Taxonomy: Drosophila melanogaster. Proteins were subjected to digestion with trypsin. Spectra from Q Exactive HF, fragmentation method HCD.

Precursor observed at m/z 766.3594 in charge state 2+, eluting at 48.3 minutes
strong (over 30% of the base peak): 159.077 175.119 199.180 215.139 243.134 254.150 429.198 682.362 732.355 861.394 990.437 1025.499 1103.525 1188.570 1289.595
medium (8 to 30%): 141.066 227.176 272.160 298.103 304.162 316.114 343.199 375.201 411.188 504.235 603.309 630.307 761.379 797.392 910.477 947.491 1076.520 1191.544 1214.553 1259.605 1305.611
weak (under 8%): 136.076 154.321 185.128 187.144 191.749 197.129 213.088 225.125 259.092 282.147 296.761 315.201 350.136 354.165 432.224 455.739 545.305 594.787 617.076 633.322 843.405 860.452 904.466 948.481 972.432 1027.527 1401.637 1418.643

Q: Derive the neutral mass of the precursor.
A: The value is 1530.704 Da, the product of (m/z − 1.00728) and 2.

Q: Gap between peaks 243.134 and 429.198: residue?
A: The residue mass of glutamate (E) with carbamidomethylation is 186.064, which matches the gap of 186.064.

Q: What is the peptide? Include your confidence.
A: IEE[+57.0215]LEEEVEAER
Confidence: fairly high

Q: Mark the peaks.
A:
ion	m/z
y8	990.44
y9	1103.53
b3	429.20
y7	861.39
a2	215.14
y1	175.12
y10	1289.60
y6	732.36
b2	243.13
y5	603.31
y3	375.20
internal EE[+57.0215]-H2O	298.10
y2	304.16
b3-H2O	411.19
internal EE[+57.0215]	316.11
y8-H2O	972.43
b2-H2O	225.13
internal EE	259.09

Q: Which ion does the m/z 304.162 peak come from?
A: The peak at m/z 304.162 belongs to y2, i.e. the last 2 residues (ER), charge 1+.

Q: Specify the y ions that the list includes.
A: y1, y2, y3, y5, y6, y7, y8, y9 and y10.